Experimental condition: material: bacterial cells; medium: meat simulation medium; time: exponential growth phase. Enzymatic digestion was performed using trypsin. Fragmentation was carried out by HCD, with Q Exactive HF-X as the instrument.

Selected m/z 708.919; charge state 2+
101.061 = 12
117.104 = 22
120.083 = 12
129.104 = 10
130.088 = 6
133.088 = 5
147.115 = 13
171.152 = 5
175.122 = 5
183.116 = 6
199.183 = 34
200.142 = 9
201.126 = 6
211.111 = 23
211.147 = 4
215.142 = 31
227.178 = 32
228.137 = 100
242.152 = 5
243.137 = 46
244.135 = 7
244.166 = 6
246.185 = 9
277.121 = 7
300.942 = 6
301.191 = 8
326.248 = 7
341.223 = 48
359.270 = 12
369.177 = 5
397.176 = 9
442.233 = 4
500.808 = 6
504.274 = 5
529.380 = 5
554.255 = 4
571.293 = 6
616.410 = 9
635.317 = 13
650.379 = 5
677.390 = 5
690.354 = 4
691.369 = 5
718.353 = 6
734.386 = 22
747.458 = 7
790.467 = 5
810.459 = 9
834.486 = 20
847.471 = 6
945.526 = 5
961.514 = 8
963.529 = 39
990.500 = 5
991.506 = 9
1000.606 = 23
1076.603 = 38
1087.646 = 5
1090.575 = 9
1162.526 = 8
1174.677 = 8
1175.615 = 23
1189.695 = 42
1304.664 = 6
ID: VQLIESMSGILVK (confidence 99%)
Modified residues: none
Formula: C63H113N15O19S
Share of listed intensity explained: 50%
Bond coverage: 10 of 12
Source protein: FAD-dependent oxidoreductase (RAK27_14240, A0AAW9JTF6)
Position in protein: 171-183
Precursor neutral mass: 1415.823 Da
Order taken from the database: V1-Q2, G9-I10
Fragment annotation:
  147.115 y1
  246.185 y2
  359.270 y3
  529.380 y5
  616.410 y6
  747.458 y7
  834.486 y8
  963.529 y9
  1189.695 y11
  228.137 b2
  341.223 b3
  129.104 y1-18
  130.088 y1-17
  945.526 y9-18
  650.379 y12-18^2
  211.111 b2-17
  200.142 a2
  199.183 internal LI-28
  227.178 internal LI
  242.152 internal QL
  326.248 internal ILV
Probable second peptide in the scan: IEVDNIVMEEVK, charge 2, m/z 709.37; its peaks: b2 243.137, y4 504.274, y5 635.317, y6 734.386, y7 847.471, y8 961.514, y10 1175.615, y11 1304.664